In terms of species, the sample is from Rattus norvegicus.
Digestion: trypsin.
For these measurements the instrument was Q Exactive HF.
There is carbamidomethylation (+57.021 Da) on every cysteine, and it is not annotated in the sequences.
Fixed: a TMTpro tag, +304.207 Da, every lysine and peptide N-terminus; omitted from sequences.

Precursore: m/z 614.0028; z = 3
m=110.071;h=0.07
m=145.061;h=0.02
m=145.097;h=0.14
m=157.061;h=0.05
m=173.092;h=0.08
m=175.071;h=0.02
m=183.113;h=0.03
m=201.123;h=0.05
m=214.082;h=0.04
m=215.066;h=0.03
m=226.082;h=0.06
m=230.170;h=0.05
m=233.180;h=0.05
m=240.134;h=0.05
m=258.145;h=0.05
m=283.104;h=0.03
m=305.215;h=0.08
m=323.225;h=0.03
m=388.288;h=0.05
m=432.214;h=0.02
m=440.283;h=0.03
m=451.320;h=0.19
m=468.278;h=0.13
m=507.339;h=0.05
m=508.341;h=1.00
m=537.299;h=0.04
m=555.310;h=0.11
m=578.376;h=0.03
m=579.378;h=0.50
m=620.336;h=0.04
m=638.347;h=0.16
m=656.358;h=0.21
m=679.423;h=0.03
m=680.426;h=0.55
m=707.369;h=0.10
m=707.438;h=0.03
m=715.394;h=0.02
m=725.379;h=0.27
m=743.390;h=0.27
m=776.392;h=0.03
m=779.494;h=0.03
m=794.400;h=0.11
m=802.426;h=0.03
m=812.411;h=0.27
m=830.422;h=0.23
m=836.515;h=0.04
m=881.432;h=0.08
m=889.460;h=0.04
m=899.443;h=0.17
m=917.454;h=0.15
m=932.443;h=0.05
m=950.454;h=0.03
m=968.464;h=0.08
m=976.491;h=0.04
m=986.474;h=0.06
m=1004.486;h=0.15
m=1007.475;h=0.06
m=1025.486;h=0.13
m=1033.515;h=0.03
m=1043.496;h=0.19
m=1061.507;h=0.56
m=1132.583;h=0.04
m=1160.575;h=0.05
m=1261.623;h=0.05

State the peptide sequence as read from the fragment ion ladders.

Converting the precursor at m/z 614.0028 (3+) to neutral mass gives 1838.987 Da.

Reading from the C-terminal end, the y series starts at water plus a proton (19.018):
y1 451.320: +432.302 = K(+304.21)
y2 508.341: +57.021 = G
y3 579.378: +71.037 = A
y4 680.426: +101.048 = T
y5 779.494: +99.068 = V
y6 836.515: +57.021 = G
Taking the last y ion from MH+ leaves 1003.48 = a gap, not read here

The b ladder begins at 1.007 (a proton) and is read from the N-terminus:
b1 468.278: +467.271 = Y with the terminal +304.21
b2 555.310: +87.032 = S
b3 656.358: +101.048 = T
b4 743.390: +87.032 = S
b5 830.422: +87.032 = S
b6 917.454: +87.032 = S
b7 1004.486: +87.032 = S
b8 1061.507: +57.021 = G
b9 1160.575: +99.068 = V
b10 1261.623: +101.048 = T
Delta (MH+ - H2O - last b): 560.36 = a mass that would fit K(+304.21) + Q

It matches YSTSSSSGVTAGK, which is 1838.987 Da by calculation.

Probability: 99%
Explained peaks: 508.341 y2 | 1061.507 b8 | 680.426 y4 | 579.378 y3 | 812.411 b5-H2O | 725.379 b4-H2O | 743.390 b4 | 830.422 b5 | 656.358 b3 | 451.320 y1 | 1043.496 b8-H2O | 899.443 b6-H2O | 638.347 b3-H2O | 1004.486 b7 | 917.454 b6 | 145.097 int. TA-CO | 468.278 b1 | 555.310 b2 | 173.092 int. TA | 305.215 cleaved tag | 986.474 b7-H2O | 201.123 int. VT | 1160.575 b9 | 1261.623 b10 | 258.145 int. GVT | 240.134 int. GVT-H2O | 157.061 int. SS-H2O | 889.460 a6 | 976.491 a7 | 537.299 b2-H2O | 836.515 y6 | 1132.583 a9 | 1033.515 a8 | 802.426 a5 | 779.494 y5 | 183.113 int. VT-H2O | 440.283 a1 | 715.394 a4 | 175.071 int. SS | 145.061 int. SG